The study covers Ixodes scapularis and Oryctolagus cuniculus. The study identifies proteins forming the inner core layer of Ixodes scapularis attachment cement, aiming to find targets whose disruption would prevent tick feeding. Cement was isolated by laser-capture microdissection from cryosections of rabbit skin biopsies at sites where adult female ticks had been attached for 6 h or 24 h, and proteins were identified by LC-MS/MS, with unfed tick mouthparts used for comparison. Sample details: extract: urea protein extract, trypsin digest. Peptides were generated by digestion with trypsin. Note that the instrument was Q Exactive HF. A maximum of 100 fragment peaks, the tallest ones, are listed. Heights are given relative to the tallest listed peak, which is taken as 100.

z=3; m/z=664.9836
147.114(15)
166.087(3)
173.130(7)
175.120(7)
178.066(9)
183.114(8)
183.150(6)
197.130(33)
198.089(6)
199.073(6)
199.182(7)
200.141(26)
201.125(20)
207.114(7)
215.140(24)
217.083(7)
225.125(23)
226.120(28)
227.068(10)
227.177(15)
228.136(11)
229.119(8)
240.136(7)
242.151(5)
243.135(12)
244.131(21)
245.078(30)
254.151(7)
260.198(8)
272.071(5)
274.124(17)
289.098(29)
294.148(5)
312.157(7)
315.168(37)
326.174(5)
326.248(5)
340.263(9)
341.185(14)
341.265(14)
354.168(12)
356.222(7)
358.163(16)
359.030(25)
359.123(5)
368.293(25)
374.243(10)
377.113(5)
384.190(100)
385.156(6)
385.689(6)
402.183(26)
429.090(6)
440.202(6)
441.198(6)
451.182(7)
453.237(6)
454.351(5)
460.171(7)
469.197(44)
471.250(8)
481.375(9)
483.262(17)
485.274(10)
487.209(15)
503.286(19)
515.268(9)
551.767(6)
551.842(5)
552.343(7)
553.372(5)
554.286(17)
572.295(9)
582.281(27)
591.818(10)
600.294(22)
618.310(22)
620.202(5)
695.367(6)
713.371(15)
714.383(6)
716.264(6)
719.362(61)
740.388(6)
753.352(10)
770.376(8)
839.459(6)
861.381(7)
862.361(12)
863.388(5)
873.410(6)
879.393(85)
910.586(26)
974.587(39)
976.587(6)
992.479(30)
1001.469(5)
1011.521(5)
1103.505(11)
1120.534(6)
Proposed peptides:
  ELEDILC[Carbamidomethyl]QLC[Carbamidomethyl]TDENIK	very high, 99%
Mods: carbamidomethylation on C7 and carbamidomethylation on C10
Elemental formula: C82H137N21O32S2
Error: +5.5 ppm
Cleavages seen: 13 of 15
Protein match: Uncharacterized protein (8035856, B7Q4P0)
Protein's organism: Ixodes scapularis
Residues whose order the peaks leave open: E1-L2, E3-D4
Matched peaks:
  147.114 y1+
  215.140 a2+
  225.125 b2-H2O+
  243.135 b2+
  260.198 y2+
  354.168 b3-H2O+
  358.163 internal-LED
  359.123 internal-DEN
  374.243 y3+
  377.113 internal-C[Carbamidomethyl]TD
  402.183 internal-LC[Carbamidomethyl]Q
  440.202 y7++
  460.171 internal-TDEN
  469.197 b4-H2O+
  471.250 internal-LEDI
  485.274 y4-H2O+
  487.209 b4+
  503.286 y4+
  515.268 internal-ILC[Carbamidomethyl]Q
  551.767 y9-H2O++
  572.295 a5+
  582.281 b5-H2O+
  600.294 b5+
  618.310 y5+
  695.367 b6-H2O+
  713.371 b6+
  719.362 y6+
  861.381 y7-H2O+
  862.361 y7-NH3+
  873.410 b7+
  879.393 y7+
  992.479 y8+
  1001.469 b8+
  1103.505 y9-NH3+
  1120.534 y9+